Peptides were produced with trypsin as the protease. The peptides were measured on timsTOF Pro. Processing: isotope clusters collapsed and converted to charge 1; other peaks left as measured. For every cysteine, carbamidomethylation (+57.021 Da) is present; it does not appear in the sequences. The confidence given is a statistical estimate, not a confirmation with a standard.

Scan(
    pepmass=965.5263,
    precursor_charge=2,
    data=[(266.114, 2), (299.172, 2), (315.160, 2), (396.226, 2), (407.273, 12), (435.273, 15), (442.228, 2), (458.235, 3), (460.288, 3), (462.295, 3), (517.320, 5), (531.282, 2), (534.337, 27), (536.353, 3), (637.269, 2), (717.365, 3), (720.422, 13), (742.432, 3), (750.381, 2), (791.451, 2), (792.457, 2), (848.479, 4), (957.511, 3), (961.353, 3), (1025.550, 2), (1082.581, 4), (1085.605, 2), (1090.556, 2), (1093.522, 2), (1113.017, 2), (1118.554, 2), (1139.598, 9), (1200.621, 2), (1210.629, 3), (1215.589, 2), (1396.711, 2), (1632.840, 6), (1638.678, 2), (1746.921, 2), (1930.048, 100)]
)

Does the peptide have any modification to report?
No, nothing to report.

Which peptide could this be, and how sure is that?
ALLHVWAGGPWPQGATLR
ID confidence: secure

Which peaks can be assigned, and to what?
ion	m/z
prec	1930.048
b(5)	534.337
b(4)	435.273
b(6)	720.422
y(11)	1139.598
y(15)	1632.840
y(5)	517.320
b(8)	848.479
y(10)	1082.581
y(7)	742.432
y(12)	1210.629
y(4)	460.288
y(9)	1025.550
y(13)	1396.711
b(7)	791.451